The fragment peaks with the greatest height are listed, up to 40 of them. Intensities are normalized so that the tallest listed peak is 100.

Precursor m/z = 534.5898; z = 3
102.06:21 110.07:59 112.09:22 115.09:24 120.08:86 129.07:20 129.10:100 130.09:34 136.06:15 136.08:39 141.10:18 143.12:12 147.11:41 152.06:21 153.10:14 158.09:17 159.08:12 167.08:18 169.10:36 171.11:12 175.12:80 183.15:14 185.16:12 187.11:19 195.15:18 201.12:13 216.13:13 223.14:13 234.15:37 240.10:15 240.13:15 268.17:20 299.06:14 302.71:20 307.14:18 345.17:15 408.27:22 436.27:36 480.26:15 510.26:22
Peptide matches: unknown
Observed mass: 1600.748 Da

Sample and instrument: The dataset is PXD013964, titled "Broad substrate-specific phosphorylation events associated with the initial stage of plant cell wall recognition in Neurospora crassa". Sample organism: Neurospora crassa. Conditions of this sample: strain: FGSC 2489; genotype: wild type; medium: Vogel's salts, pre-grown on 2% sucrose; treatment: D-galacturonic acid + L-rhamnose; dose: 1 mM each; time: 2 minute; extract: IMAC phosphopeptide enrichment. MS/MS acquired on Q Exactive.